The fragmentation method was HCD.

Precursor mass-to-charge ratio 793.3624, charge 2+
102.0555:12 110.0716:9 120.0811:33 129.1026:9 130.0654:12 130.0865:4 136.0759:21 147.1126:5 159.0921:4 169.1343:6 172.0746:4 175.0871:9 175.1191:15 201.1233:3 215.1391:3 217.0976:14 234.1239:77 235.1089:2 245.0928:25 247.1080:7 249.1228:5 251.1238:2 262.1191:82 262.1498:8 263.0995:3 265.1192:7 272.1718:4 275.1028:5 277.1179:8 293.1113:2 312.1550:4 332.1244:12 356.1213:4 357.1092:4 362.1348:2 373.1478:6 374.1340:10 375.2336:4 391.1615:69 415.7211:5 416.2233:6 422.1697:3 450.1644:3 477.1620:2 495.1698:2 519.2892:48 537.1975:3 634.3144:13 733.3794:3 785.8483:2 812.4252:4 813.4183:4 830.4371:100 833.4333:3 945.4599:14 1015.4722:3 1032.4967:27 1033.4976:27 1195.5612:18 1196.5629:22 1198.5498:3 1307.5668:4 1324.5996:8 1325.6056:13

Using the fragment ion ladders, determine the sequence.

Charge 2+ and m/z 793.3624 put the neutral mass of the precursor at 1584.710 Da.

The y ions, taken from the C-terminus, build up from water plus a proton (19.018):
y1 175.1191: +156.1013 = R
y2 262.1498: +87.0307 = S
y3 375.2336: +113.0838 = L/I
y5 519.2892: +144.0556 = a mass that would fit G + S
y6 634.3144: +115.0252 = D
y7 733.3794: +99.0650 = V
y8 830.4371: +97.0577 = P
y9 945.4599: +115.0228 = D
y10 1032.4967: +87.0368 = S
y11 1195.5612: +163.0645 = Y
y12 1324.5996: +129.0384 = E
Gap from the last y ion to MH+: 261.12 = a mass that would fit F + N

b-ion ladder, read starting at the N-terminus, from a single proton (1.007):
b2 262.1191: +261.1118 = a mass that would fit F + N
b3 391.1615: +129.0424 = E

That gives [gap 261.1118]EYSDPVD[gap 144.0556]LSR; these steps do not settle the rest. L = Leu or Ile.

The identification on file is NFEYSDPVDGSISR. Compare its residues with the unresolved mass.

NF accounts for the 261.1118 gap (calc. 261.111).
GS accounts for the 144.0556 gap (calc. 144.053).
Its calculated mass is 1584.706 Da, and the precursor gives 1584.710.

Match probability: 99%
Assignments:
immonium E 102.0555
immonium F 120.0811
immonium Y 136.0759
y(1) 175.1191
internal-SI 201.1233
a(2) 234.1239
b(2)-NH3 245.0928
internal-FE-CO 249.1228
b(2) 262.1191
y(2) 262.1498
internal-EY-CO 265.1192
internal-EY-H2O 275.1028
internal-FE 277.1179
internal-EY 293.1113
internal-DPV 312.1550
b(3)-H2O 373.1478
b(3)-NH3 374.1340
y(3) 375.2336
b(3) 391.1615
y(8)++ 415.7211
internal-EYSD 495.1698
y(5) 519.2892
b(4)-NH3 537.1975
y(6) 634.3144
y(7) 733.3794
y(8)-H2O 812.4252
y(8)-NH3 813.4183
y(8) 830.4371
y(9) 945.4599
y(10)-NH3 1015.4722
y(10) 1032.4967
y(10) isotope 1033.4976
y(11) 1195.5612
y(11) isotope 1196.5629
y(12) 1324.5996